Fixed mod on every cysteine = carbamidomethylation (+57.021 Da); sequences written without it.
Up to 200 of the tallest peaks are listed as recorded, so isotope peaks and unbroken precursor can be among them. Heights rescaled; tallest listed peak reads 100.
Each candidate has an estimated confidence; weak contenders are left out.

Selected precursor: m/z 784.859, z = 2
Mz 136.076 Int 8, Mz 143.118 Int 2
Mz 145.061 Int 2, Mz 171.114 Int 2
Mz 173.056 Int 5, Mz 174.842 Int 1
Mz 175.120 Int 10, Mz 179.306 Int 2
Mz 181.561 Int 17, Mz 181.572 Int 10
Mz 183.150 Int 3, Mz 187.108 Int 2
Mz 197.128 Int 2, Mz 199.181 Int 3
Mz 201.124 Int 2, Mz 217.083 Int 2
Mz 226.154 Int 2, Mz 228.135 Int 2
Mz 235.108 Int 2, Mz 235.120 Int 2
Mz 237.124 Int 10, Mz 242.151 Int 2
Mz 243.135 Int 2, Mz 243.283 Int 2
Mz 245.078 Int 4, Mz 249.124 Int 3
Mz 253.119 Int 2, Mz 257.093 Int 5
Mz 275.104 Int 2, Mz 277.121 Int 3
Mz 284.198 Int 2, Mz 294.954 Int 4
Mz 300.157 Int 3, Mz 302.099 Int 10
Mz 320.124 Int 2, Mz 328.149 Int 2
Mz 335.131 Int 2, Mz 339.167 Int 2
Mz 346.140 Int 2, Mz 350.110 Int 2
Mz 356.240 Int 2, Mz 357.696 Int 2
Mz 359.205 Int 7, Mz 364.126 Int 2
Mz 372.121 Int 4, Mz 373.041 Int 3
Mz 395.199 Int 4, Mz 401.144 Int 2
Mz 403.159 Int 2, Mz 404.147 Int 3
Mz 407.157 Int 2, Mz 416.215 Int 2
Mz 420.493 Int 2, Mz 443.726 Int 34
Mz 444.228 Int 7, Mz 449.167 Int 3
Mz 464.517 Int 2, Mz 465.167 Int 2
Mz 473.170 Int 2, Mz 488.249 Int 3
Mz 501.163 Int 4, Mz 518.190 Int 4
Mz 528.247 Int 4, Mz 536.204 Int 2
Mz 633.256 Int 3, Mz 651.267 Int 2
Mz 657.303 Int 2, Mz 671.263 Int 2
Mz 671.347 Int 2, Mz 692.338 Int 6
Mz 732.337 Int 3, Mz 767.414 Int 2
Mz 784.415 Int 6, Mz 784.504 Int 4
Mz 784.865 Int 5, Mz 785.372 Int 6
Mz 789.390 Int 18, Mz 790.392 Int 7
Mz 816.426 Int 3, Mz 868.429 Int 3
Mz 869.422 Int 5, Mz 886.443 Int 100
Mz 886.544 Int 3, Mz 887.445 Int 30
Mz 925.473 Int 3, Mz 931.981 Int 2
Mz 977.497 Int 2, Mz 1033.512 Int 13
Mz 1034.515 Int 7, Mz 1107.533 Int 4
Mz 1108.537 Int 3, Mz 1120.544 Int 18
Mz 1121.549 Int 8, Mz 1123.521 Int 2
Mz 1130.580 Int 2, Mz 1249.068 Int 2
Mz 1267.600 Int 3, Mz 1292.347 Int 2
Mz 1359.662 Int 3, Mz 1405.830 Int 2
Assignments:
ion	m/z
y(1)	175.120
y(3)	359.205
y(4)	488.249
y(6)	692.338
y(7)	789.390
y(7)^2	395.199
y(8)	886.443
y(8)^2	443.726
y(9)	1033.512
y(10)	1120.544
b(2)	173.056
b(3)	302.099
b(4)	449.167
b(5)	536.204
y(8)-H2O	868.429
y(8)-NH3	869.422
b(5)-H2O	518.190
a(2)	145.061
int(DE-CO)	217.083
int(FS)	235.108
int(DE)	245.078
int(EF-CO)	249.124
int(EF)	277.121
int(PPGFE)	528.247
y(8)^2+i	444.228
y(7)+i	790.392
y(8)+i	887.445
y(9)+i	1034.515
y(10)+i	1121.549
Matches:
* GDEFSFPPGFEPSR	0.99
Modifications: none | Elemental formula: C72H97N17O23 | Monoisotopic mass: 1567.6943 Da | Backbone bonds with an ion: 10 of 13 | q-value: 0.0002 | Source protein: Coupling of ubiquitin conjugation to ER degradation protein 1 (CUE1, P38428) | Protein's organism: Saccharomyces cerevisiae | Measured neutral mass: 1567.703 Da | Order taken from the database: G1-D2, G9-F10, P12-S13

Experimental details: Sample organism: Saccharomyces cerevisiae. Conditions of this sample: material: cells; medium: medium lacking leucine and uracil. Proteins were subjected to digestion with trypsin. These are HCD spectra acquired on Orbitrap Eclipse.